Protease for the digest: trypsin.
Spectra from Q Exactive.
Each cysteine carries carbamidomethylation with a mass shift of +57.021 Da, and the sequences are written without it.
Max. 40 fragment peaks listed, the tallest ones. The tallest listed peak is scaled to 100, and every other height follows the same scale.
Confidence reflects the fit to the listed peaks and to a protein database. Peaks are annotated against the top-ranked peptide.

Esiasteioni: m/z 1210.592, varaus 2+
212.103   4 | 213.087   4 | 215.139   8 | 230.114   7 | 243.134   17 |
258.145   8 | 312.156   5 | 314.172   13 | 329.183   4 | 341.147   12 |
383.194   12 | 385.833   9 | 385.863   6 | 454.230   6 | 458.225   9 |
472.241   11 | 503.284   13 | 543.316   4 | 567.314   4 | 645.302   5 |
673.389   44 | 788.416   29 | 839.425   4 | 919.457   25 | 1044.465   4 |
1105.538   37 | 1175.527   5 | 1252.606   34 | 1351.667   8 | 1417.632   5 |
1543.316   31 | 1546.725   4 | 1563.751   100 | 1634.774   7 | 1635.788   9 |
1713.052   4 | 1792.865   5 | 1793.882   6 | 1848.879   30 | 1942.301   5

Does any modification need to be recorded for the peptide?
Yes. Modification(s): deamidation on N17.

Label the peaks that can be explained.
mz,ion
503.284,y4
673.389,y6
788.416,y7
919.457,y8
1105.538,y9
1252.606,y10
1351.667,y11
1563.751,y13
1792.865,y16
243.134,b2
314.172,b3
472.241,b5
258.145,y2-H2O
1546.725,y13-NH3
383.194,b4-H2O
454.230,b5-H2O
839.425,b10-H2O
215.139,a2
212.103,int(ASA-H2O)
213.087,int(PD)
230.114,int(ASA)
312.156,int(PDV)
329.183,int(ASAV)
645.302,int(PDVFW)
1793.882,y16 13C

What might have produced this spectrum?
LEASAVGGTAPDVFWMN[Deamidated]GLNIEK
Confidence: confident

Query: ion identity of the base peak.
The identity of the m/z 1563.751 peak is y13: the last 13 residues (PDVFWMNGLNIEK), charge 1+.

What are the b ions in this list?
b2, b3 and b5.